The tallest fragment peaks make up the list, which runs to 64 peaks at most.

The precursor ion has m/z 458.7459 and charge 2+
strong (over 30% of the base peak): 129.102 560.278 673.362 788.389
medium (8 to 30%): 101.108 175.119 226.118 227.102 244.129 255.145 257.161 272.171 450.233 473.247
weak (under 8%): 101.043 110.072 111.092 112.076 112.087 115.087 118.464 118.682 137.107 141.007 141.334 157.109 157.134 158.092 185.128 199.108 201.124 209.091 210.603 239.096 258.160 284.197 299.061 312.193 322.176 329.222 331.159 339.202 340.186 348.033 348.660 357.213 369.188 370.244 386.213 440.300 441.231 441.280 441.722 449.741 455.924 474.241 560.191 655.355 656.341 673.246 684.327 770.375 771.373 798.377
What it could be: {"KDISSNPR": "high"}
Modified residues: none | Molecular formula: C37H65N13O14 | Calculated mass: 915.4774 Da | Cleavages seen: 7 of 7 | Precursor neutral mass: 915.477 Da
Identified fragments: y1 = 175.119 | y2 = 272.171 | y3 = 386.213 | y4 = 473.247 | y5 = 560.278 | y6 = 673.362 | y7 = 788.389 | b2 = 244.129 | b3 = 357.213 | y1-H2O = 157.109 | y1-NH3 = 158.092 | y2-NH3 = 255.145 | y3-NH3 = 369.188 | y6-H2O = 655.355 | y6-NH3 = 656.341 | y7-H2O = 770.375 | b2-H2O = 226.118 | b2-NH3 = 227.102 | b3-H2O = 339.202 | b3-NH3 = 340.186 | a1 = 101.108 | a3 = 329.222 | precursor-H2O++ = 449.741 | precursor-NH3++ = 450.233 | internal IS = 201.124 | immonium R-NH3 = 112.087

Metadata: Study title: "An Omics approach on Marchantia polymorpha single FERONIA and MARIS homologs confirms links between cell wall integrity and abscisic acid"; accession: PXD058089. The sample under study is from Marchantia polymorpha. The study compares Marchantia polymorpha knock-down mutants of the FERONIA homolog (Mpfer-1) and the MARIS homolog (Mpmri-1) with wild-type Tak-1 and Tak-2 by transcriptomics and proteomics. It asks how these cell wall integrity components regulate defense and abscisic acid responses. The proteins underwent trypsin digestion. Fragmentation by HCD; spectra measured on Q Exactive Plus.